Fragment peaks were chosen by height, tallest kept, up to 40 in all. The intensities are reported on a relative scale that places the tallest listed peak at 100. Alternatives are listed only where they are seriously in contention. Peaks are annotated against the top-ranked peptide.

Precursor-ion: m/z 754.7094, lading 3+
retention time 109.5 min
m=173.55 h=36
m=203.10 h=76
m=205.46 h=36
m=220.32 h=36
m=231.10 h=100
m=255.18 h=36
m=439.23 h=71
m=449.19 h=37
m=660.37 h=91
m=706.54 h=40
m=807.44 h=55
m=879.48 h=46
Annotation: b2 at 231.10; y5 at 660.37; a2 at 203.10; y6 at 807.44
Peptide: TEFLSFMNTELAAFTK(+42.01)NQK
Confidence in the match: 0.45
Other contenders: TEFLSFMNTELAAFTKNQK(+42.01) (0.15); other (0.40)

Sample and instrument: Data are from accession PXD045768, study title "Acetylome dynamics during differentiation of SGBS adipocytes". The sample is from Homo sapiens. The sample: strain: SGBS; material: differentiating adipocytes (cells); treatment: adipogenic differentiation; extract: acetyl-lysine immunoaffinity enriched peptides. Digestion was done with trypsin. Instrument: Q Exactive HF.